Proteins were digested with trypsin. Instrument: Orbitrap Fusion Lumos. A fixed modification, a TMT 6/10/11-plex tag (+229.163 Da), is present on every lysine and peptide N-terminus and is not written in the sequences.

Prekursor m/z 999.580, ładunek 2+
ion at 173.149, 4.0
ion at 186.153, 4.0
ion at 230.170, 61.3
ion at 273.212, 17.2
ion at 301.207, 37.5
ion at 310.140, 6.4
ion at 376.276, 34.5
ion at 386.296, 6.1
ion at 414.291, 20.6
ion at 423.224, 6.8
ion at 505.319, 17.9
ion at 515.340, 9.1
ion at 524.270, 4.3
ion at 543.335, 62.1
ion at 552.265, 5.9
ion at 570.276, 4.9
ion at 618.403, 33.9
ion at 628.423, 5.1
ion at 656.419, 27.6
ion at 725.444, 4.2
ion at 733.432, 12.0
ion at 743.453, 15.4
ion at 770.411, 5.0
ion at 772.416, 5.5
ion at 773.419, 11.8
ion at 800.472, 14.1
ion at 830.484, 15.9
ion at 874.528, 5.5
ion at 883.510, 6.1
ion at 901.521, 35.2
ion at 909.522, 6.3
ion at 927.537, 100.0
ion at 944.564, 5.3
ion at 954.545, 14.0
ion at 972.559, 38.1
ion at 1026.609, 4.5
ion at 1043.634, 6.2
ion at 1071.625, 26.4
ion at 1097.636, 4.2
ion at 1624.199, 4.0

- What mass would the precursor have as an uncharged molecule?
  That works out to 1997.145 Da: (m/z − 1.00728) × 2.

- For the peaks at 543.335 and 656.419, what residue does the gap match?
  For a gap of 113.084, the match is leucine or isoleucine (L/I), with residue mass 113.084.

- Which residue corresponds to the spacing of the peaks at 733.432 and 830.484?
  The peaks are 97.052 apart, matching proline (P) with residue mass 97.053.

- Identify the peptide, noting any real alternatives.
  ALELSGTAVPPDLEK (confidence 99%)

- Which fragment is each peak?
  tag ion at 230.17, a1 at 273.21, b1 at 301.21, int PPD at 310.14, y1 at 376.28, a2 at 386.30, b2 at 414.29, int PPDL at 423.22, y2 at 505.32, a3 at 515.34, b3 at 543.34, int PPDLE at 552.27, y3 at 618.40, a4 at 628.42, b4 at 656.42, b5-H2O at 725.44, y4 at 733.43, b5 at 743.45, b6 at 800.47, y5 at 830.48, b7-H2O at 883.51, b7 at 901.52, y6-H2O at 909.52, y6 at 927.54, a8 at 944.56, b8-H2O at 954.55, b8 at 972.56, y7 at 1026.61, a9 at 1043.63, b9 at 1071.63, y8 at 1097.64

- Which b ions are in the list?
  b1, b2, b3, b4, b5, b6, b7, b8 and b9.